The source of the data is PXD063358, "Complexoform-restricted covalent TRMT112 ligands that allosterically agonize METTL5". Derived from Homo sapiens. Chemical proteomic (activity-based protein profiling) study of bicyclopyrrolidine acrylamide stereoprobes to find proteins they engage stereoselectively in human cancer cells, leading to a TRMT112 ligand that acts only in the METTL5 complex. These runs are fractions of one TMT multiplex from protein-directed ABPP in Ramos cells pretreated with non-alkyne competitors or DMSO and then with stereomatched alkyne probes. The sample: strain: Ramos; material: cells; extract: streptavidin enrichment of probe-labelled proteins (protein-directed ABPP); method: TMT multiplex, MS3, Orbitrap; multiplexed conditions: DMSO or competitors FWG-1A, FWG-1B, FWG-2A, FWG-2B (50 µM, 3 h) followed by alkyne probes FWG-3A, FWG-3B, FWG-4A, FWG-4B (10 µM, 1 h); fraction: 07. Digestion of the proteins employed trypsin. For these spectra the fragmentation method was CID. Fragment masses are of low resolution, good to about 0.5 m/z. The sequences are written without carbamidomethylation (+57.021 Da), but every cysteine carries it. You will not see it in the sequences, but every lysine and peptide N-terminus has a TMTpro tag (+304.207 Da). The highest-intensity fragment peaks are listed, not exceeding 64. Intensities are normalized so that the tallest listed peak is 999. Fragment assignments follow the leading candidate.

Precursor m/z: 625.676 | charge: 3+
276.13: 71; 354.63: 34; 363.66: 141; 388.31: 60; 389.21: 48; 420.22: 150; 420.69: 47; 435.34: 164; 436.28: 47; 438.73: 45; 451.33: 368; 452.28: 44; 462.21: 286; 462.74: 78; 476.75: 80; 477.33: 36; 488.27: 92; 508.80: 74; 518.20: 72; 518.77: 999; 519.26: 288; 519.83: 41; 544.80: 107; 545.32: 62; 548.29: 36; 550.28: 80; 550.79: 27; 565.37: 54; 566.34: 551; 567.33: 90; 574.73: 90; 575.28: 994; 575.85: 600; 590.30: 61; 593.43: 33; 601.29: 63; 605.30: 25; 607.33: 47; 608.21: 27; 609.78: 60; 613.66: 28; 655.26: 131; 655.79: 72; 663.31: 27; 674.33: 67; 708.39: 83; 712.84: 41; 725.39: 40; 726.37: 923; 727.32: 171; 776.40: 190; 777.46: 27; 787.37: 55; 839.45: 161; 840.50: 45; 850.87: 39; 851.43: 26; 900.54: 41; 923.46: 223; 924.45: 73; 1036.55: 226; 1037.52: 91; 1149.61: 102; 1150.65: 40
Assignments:
mz,ion
363.66,y_3++
420.22,y_4++
451.33,y_1
452.28,y_1 13C
462.21,b_6++
476.75,y_5++
518.77,b_7++
548.29,y_2-H2O
550.28,y_6++
566.34,y_2
567.33,y_2 13C
575.28,b_8++
655.26,b_9++
663.31,b_4
708.39,y_3-H2O
712.84,b_10++
726.37,y_3
727.32,y_3 13C
776.40,b_5
777.46,b_5 13C
839.45,y_4
840.50,y_4 13C
923.46,b_6
924.45,b_6 13C
1036.55,b_7
1037.52,b_7 13C
1149.61,b_8
1150.65,b_8 13C
Peptide: GGDEIFLLCDK
Assignment confidence: 99%
Mods: only the fixed ones; Calculated mass: 1874.0105 Da; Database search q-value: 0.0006; Neutral mass: 1874.006 Da; Order not fixed by the main ion series: G1-E4